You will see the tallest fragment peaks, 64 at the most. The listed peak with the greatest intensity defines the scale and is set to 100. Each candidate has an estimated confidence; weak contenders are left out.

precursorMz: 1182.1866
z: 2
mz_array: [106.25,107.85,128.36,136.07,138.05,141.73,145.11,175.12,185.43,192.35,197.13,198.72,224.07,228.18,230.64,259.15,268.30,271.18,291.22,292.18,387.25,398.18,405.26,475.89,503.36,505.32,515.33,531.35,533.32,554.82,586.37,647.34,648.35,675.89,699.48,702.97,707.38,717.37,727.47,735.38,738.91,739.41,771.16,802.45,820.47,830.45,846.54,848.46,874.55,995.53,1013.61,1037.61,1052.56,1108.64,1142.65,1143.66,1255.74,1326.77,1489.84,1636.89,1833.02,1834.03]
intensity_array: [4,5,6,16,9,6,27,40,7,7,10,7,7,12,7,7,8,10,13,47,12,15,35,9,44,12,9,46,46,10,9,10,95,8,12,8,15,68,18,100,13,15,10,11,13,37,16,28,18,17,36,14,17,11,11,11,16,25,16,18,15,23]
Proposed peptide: [+144.1021]-NK[+144.1021]PVFYALEGSVAIAGAVIR
Posterior probability: 0.99
Chemical formula: C104[13C]6H179N27[15N]2O28; Calculated mass: 2362.3616 Da; Mass error: -1.3 ppm; Intensity explained: 41%; From protein: Glycerol kinase 2 (Gk2, Q9WU65); Location: 311-330
Fragment annotation:
531.35: b2+
503.36: a2+
175.12: y1+
1013.61: y11+
145.11: intact tag
1326.77: y14+
1834.03: y18+ 13C
874.55: b5+
727.47: b4+
1636.89: y16+
1255.74: y13+
1489.84: y15+
846.54: a5+
136.07: Y immonium
1833.02: y18+
739.41: b11-NH3++
1037.61: b6+
738.91: b11-H2O++
699.48: a4+
1108.64: b7+
1143.66: y12+ 13C
1142.65: y12+
271.18: y2-NH3+
586.37: y6+
515.33: y5+
259.15: b1+

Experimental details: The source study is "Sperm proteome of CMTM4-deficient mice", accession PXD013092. In terms of species, the sample is from Mus musculus. Sample details: material: sperm; itraq mix: Cmtm4 knockout and wild type. Digestion: trypsin. These spectra were measured on Q Exactive.